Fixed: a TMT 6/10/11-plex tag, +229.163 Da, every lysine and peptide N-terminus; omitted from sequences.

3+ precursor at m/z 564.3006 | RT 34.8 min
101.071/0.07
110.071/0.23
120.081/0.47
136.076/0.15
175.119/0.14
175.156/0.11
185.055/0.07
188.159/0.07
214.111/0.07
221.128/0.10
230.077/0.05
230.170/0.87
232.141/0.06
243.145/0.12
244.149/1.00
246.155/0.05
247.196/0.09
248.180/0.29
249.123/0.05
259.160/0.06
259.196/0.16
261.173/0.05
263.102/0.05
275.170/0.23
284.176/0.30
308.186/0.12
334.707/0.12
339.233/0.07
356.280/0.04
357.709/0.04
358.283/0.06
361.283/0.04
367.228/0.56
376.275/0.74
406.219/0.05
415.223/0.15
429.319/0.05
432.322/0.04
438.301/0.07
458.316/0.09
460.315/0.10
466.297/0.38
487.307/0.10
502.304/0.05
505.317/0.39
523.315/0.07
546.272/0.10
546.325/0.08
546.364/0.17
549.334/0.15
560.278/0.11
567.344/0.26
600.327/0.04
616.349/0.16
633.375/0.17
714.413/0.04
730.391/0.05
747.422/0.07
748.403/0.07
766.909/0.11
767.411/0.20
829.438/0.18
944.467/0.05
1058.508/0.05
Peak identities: y1+ 376.275, y2+ 505.317, y3+ 633.375, y4+ 747.422, b1+ 367.228, b2+ 466.297, b3+ 567.344, b3++ 284.176, b4+ 714.413, b4++ 357.709, b5+ 829.438, b5++ 415.223, b6+ 944.467, b7+ 1058.508, y2-H2O+ 487.307, y3-NH3+ 616.349, y3-H2O++ 308.186, y4-NH3+ 730.391, b3-H2O+ 549.334, b3-H2O++ 275.170, b5-H2O++ 406.219, a1+ 339.233, a2+ 438.301, TF-CO internal 221.128, N(deam)N internal 230.077, TF internal 249.123, FD internal 263.102, imm. Q 101.071, imm. H 110.071, imm. F 120.081, intact tag 230.170
Best hit: HVTFDN(deam)NQEK 90%; HVTFDNN(deam)QEK 10%
Modified residues: deamidation on N6 | Molecular formula: C68[13C]8H117N17[15N]2O24 | Calculated monoisotopic mass: 1689.8728 Da | Precursor error: +4.2 ppm | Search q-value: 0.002 | Neutral mass: 1689.880 Da | Order not fixed by the main ion series: none

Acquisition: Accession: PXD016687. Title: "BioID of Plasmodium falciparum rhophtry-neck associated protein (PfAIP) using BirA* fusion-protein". Source organism: Plasmodium falciparum. The sample: material: schizont-infected erythrocytes; genotype: PfAIP-2xFKBP-GFP with mCherry-FRB-BirA* ligase; extract: streptavidin enrichment of biotinylated proteins; method: TMT labelling, nanoLC-MS/MS Q Exactive Plus, positive DDA; mixed samples: rapalog-treated and untreated. Digestion enzyme: trypsin.